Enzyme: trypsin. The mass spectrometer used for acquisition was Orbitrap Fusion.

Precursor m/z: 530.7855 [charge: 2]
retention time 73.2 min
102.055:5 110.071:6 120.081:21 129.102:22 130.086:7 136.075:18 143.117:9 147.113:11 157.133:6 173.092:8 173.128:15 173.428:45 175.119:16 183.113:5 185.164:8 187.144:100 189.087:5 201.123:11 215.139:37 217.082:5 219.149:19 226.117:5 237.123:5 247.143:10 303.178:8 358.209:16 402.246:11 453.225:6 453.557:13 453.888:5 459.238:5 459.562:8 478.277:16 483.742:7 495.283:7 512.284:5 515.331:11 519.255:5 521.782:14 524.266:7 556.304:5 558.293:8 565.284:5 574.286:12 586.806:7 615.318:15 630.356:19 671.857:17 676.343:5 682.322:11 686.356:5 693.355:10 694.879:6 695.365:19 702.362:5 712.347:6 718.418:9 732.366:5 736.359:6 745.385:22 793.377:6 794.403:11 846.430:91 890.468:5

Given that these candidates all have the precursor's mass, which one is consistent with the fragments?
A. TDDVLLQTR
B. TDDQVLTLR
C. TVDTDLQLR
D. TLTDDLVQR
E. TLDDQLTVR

Answer: D
Tally of matched b and y ions: 2 for A, 2 for B, 2 for C, 8 for D and 3 for E.

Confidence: confident
What each peak is: 175.119 (y(1)); 187.144 (a(2)); 215.139 (b(2)); 303.178 (y(2)); 402.246 (y(3)); 515.331 (y(4)); 521.782 (p-H2O^2+); 630.356 (y(5)); 745.385 (y(6)); 846.430 (y(7))